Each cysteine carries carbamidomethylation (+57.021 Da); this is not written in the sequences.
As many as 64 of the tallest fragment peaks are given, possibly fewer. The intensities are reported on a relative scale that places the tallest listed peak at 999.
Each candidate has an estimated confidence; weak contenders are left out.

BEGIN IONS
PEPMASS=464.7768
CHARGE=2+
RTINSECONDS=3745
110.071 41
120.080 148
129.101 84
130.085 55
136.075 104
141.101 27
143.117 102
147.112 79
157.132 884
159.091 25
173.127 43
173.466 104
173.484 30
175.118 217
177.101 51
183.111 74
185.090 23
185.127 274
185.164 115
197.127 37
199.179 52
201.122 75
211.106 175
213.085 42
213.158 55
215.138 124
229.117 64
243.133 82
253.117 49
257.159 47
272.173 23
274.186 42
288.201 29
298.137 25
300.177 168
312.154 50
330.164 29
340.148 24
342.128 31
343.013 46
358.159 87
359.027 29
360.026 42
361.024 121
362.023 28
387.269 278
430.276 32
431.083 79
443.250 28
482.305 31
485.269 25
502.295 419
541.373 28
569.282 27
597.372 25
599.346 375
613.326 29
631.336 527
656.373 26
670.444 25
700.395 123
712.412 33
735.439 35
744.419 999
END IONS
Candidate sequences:
* AILEDIVR: 0.99
Elemental formula: C41H73N11O13; Theoretical neutral mass: 927.5389 Da; Precursor error: +0.1 ppm; Explained intensity: 61%; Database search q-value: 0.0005; Residues the ladder does not order: A1-I2
Annotated peaks: y6 744.419, a2 157.132, y5 631.336, y4 502.295, y3 387.269, b2 185.127, y1 175.118, LE-CO internal 215.138, IV-CO internal 185.164, LED internal 358.159, LE internal 243.133, DI-CO internal 201.122, DI internal 229.117, IV internal 213.158, y2-NH3 257.159, y2 274.186, y5-H2O 613.326, y4-NH3 485.269, LED-H2O internal 340.148

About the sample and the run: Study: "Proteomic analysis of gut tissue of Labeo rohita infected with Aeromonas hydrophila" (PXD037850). Sample: Labeo rohita. SDS lysis, FASP trypsin digestion, C18 tip cleanup; 1 ug peptides on Easy-nLC 1200 with Orbitrap Fusion, 120 min gradient, DDA, label-free quantification. Experimental condition: material: intestine tissue; treatment: vehicle (PBS injection); time: 48 hours post infection. The protein sample was treated with trypsin for digestion. The fragmentation method was HCD, and the measurements were made on Orbitrap Fusion.